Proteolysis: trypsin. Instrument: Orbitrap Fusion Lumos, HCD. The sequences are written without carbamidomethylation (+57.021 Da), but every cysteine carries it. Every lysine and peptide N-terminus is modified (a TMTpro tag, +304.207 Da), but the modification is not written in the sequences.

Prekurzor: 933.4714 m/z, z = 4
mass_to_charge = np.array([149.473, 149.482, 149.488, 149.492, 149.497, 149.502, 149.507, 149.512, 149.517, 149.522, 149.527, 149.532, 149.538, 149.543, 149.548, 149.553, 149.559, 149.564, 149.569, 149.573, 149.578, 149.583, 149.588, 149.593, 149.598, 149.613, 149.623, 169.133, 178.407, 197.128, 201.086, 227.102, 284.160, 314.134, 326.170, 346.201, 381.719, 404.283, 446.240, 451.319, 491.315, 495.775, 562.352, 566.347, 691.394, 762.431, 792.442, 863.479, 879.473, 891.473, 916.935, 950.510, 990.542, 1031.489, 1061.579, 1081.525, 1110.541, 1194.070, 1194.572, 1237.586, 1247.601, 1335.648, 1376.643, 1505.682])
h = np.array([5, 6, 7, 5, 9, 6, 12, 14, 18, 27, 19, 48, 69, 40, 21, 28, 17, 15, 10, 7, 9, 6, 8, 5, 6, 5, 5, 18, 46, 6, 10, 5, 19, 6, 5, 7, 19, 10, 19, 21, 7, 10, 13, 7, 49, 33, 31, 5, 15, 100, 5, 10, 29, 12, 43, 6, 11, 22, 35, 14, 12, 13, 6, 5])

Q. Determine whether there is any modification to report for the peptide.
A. Modifications to report: none.

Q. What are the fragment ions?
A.
- y(1) +K, 451.319
- y(2) +D, 566.347
- y(4) +PE, 792.442
- y(5) +S, 879.473
- y(6) +A, 950.510
- y(7) +C, 1110.541
- y(8) +H, 1247.601
- y(9) +E, 1376.643
- y(10) +E, 1505.682
- y(13)²⁺ +EVV, 916.935
- y(15)²⁺ +TQ, 1031.489
- y(18)²⁺ +PEV, 1194.070
- y(19)²⁺ +S, 1237.586
- y(21)²⁺ +PV, 1335.648
- b(1) +V, 404.283
- b(2) +S, 491.315
- b(3) +A, 562.352
- b(4) +E, 691.394
- b(5) +A, 762.431
- b(6) +E, 891.473
- b(7) +V, 990.542
- b(8) +A, 1061.579
- a(6), 863.479
- int(PV-CO), 169.133
- int(PV), 197.128
- int(AE), 201.086
- int(PE), 227.102
- int(PVS), 284.160
- int(SPE), 314.134
- int(PEV), 326.170
- y(18)²⁺ iso1, 1194.572

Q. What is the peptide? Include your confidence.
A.
1. VSAEAEVAPVSPEVTQEVVEEHCASPEDK, confident

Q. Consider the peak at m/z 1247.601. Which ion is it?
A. m/z 1247.601, ion y(8), the last 8 residues (HCASPEDK), charge 1+.

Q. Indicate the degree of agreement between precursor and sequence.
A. The deviation from the calculated m/z of 933.4708 is +0.7 ppm.

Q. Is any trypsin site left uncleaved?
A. No site was missed.